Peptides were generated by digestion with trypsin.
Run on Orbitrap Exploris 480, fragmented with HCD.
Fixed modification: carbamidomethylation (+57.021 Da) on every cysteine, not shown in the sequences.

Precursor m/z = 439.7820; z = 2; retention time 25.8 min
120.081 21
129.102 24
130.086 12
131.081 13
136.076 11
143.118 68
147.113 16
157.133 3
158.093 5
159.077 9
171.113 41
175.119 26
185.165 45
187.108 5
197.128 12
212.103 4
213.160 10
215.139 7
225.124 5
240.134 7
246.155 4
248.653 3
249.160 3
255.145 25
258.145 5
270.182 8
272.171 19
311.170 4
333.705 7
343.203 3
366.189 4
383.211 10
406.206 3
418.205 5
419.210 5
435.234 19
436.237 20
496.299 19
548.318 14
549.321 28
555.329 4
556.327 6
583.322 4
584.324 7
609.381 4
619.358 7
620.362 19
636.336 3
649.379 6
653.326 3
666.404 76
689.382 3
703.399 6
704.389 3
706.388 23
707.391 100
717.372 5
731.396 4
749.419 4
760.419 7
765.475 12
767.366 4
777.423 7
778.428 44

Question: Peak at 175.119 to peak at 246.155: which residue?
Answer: Between the peaks lies a gap of 71.036, matching alanine (A), for which the residue mass is 71.037.

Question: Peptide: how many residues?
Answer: 8 amino acid residues.

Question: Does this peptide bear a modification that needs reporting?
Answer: No modification to report.

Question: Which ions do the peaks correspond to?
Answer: 175.119 y1, 246.155 y2, 383.211 y3, 496.299 y4, 248.653 y4++, 609.381 y5, 666.404 y6, 333.705 y6++, 765.475 y7, 213.160 b2, 270.182 b3, 158.093 y1-NH3, 366.189 y3-NH3, 649.379 y6-NH3, 185.165 a2

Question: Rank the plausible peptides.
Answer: IVGIIHAR (secure)

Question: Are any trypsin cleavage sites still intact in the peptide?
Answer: Zero.

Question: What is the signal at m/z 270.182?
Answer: The peak at m/z 270.182 is the ion b3, which here means the first 3 residues (IVG), charge 1+.

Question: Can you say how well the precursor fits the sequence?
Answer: Taking 439.7822 as the calculated m/z, the error equals -0.4 ppm.